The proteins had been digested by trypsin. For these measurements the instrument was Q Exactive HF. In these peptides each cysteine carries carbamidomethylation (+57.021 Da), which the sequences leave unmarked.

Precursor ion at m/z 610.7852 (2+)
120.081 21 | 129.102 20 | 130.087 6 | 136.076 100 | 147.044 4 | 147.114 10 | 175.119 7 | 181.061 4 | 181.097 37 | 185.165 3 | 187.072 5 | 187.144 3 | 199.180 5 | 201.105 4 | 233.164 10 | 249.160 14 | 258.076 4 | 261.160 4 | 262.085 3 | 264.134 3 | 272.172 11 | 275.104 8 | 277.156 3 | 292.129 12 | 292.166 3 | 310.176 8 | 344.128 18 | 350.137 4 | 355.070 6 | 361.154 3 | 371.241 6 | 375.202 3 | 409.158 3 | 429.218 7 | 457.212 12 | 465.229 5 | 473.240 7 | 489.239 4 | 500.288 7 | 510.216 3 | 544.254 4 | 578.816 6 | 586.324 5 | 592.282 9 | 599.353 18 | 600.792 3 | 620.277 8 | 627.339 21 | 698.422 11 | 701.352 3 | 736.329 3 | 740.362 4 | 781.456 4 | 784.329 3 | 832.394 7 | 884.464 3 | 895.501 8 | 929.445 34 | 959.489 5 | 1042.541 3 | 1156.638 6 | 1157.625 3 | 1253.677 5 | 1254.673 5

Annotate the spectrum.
[(147.114, "y1 +K"), (310.176, "y2 +Y"), (473.240, "y3 +Y"), (586.324, "y4 +L"), (701.352, "y5 +D"), (832.394, "y6 +M"), (929.445, "y7 +P"), (465.229, "y7(2+)"), (292.129, "b2 +YQ"), (129.102, "y1-H2O"), (130.087, "y1-NH3"), (292.166, "y2-H2O"), (275.104, "b2-NH3"), (264.134, "a2"), (344.128, "internal PMD"), (457.212, "internal PMDL"), (620.277, "internal PMDLY"), (136.076, "immonium Y")]

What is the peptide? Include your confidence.
YQPMDLYYK
Chance of being right: 0.99